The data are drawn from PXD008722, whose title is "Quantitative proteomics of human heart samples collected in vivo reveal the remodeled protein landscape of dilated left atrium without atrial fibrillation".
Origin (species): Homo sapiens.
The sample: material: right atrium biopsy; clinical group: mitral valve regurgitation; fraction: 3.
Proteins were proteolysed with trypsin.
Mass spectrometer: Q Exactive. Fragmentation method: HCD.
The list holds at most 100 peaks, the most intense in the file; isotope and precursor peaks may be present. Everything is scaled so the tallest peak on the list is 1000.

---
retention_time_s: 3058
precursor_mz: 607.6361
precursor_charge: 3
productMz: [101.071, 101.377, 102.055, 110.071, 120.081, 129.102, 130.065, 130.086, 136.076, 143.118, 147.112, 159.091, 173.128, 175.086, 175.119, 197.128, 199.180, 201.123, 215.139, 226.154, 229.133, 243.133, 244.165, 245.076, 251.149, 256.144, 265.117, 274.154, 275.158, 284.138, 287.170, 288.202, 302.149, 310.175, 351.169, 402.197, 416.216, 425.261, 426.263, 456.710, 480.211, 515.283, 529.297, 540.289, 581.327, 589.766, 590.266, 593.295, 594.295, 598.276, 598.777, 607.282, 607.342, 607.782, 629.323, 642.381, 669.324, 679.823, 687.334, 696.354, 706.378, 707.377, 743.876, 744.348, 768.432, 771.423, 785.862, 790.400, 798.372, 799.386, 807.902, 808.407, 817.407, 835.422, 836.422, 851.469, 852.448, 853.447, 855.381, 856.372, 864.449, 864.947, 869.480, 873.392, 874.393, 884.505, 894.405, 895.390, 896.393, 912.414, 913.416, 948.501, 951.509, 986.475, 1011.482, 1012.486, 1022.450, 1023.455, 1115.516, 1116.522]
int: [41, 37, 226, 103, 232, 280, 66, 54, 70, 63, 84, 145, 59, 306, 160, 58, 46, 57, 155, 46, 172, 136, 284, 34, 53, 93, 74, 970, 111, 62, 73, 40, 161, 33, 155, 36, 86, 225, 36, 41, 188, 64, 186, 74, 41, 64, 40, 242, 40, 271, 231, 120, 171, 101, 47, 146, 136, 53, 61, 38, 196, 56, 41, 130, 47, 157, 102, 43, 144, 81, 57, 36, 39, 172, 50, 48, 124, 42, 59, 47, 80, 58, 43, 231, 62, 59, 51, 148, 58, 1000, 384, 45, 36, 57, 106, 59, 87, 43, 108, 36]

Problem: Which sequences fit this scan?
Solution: DGKTLNDELEIIEGM(+15.99)K
Estimated probability: 99%
Could also be: n/a

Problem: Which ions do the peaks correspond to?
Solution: 102.055 is immonium E | 129.102 is y1-H2O | 130.086 is y1-NH3 | 147.112 is y1 | 287.170 is y3-CH4SO | 351.169 is y3 | 402.197 is b4 | 416.216 is y4-CH4SO | 480.211 is y4 | 515.283 is b5 | 529.297 is y5-CH4SO | 593.295 is y5 | 594.295 is y5 M+1 | 629.323 is b6 | 642.381 is y6-CH4SO | 706.378 is y6 | 707.377 is y6 M+1 | 744.348 is b7 | 771.423 is y7-CH4SO | 817.407 is y7-H2O | 835.422 is y7 | 836.422 is y7 M+1 | 855.381 is b8-H2O | 856.372 is b8-NH3 | 873.392 is b8 | 874.393 is b8 M+1 | 884.505 is y8-CH4SO | 948.501 is y8 | 986.475 is b9 | 1115.516 is b10 | 1116.522 is b10 M+1

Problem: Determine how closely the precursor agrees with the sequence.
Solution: Error in ppm: -0.5 (calculated m/z 607.6364).

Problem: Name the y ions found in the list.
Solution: y1, y3, y4, y5, y6, y7 and y8.

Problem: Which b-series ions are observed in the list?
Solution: b4, b5, b6, b7, b8, b9 and b10.

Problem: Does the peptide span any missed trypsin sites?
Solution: 1, located after K3.